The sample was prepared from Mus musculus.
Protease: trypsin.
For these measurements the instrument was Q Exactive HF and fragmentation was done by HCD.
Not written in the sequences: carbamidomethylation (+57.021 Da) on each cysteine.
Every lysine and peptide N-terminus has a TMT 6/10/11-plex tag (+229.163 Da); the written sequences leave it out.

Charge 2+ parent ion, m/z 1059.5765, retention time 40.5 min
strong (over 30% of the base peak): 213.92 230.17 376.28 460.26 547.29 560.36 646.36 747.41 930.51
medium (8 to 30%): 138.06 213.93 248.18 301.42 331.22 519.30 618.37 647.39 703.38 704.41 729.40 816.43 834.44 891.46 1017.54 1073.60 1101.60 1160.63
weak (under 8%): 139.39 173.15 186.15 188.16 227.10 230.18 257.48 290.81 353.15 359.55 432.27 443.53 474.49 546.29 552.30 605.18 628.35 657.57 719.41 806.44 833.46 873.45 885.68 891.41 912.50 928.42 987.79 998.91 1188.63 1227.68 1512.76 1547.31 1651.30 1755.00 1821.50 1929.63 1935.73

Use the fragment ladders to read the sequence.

The precursor m/z of 1059.5765 at charge 2+ translates to a neutral mass of 2117.138 Da.

y series, C-terminal residue first, counted from water plus a proton (19.018):
y1 376.28: +357.26 = K(+229.16)
y3 560.36: +184.08 = possibly P + S
y4 647.39: +87.03 = S
y5 704.41: +57.02 = G
y6 833.46: +129.05 = E
y7 930.51: +97.05 = P
y8 1017.54: +87.03 = S
y10 1227.68: +210.14 = possibly L/I + P
From the final y ion to the whole peptide (MH+): 890.47 = a gap that this step does not resolve

Series: b; read from: N-terminus; start: a proton (1.007):
b1 331.22: +330.21 = T with the terminal +229.16
b2 460.26: +129.04 = E
b3 547.29: +87.03 = S
b4 646.36: +99.07 = V
b5 747.41: +101.05 = T
b6 834.44: +87.03 = S
b7 891.46: +57.02 = G
b9 1101.60: +210.14 = possibly L/I + P
b10 1188.63: +87.03 = S

Reading, N- to C-terminus: TESVTSG[210.14 Da]SPEGS[184.08 Da]K (unresolved stretches are given as masses).

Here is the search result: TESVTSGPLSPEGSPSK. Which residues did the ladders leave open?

PL accounts for the 210.14 gap (calc. 210.137).
PS accounts for the 184.08 gap (calc. 184.085).
Calculated mass 2117.126 Da; observed 2117.138 Da.

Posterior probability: 99%
Matched peaks: 227.10 = PE internal; 230.17 = whole tag; 331.22 = b1; 376.28 = y1; 432.27 = a2; 460.26 = b2; 519.30 = a3; 547.29 = b3; 560.36 = y3; 618.37 = a4; 628.35 = b4-H2O; 646.36 = b4; 647.39 = y4; 704.41 = y5; 719.41 = a5; 729.40 = b5-H2O; 747.41 = b5; 806.44 = a6; 816.43 = b6-H2O; 833.46 = y6; 834.44 = b6; 873.45 = b7-H2O; 891.46 = b7; 912.50 = y7-H2O; 930.51 = y7; 1017.54 = y8; 1073.60 = a9; 1101.60 = b9; 1160.63 = a10; 1188.63 = b10; 1227.68 = y10